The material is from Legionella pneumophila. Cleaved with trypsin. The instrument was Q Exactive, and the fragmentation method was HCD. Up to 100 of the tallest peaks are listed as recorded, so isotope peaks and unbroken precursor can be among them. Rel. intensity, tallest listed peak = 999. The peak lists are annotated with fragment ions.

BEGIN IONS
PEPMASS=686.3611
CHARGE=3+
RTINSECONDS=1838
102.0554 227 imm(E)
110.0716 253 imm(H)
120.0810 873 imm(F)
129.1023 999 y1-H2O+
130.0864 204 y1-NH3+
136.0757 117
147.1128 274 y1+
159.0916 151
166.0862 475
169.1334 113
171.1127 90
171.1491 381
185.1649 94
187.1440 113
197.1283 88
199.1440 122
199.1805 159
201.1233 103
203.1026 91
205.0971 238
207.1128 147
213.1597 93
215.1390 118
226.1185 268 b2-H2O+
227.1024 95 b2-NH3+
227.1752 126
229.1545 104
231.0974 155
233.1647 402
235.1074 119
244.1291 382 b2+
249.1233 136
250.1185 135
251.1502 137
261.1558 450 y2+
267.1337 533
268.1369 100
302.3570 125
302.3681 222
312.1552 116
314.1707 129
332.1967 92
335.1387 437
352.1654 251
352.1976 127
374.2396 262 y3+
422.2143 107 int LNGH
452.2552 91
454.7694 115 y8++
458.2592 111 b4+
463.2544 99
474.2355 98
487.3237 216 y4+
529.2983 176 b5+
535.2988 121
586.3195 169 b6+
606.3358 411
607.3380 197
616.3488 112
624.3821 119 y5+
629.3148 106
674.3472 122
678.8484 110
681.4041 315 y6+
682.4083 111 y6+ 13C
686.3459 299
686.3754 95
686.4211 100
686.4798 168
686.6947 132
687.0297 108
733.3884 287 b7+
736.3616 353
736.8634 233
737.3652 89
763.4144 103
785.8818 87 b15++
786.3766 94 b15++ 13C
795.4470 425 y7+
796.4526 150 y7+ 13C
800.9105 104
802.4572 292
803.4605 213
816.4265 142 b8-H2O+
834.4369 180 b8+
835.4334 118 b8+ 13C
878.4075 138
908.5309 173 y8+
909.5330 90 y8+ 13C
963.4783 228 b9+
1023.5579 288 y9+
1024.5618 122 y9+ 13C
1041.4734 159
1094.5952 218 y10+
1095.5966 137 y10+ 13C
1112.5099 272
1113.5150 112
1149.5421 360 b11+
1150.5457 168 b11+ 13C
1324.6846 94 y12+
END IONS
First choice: KDTLAGFTEADLNGHLINK
Probability correct: 99%
Could also be: n/a
Calculated mass: 2056.0589 Da
Precursor mass error: +1.2 ppm
Bonds covered: 16 of 18
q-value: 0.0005
Stretches of unproven order: K1-D2, T3-L4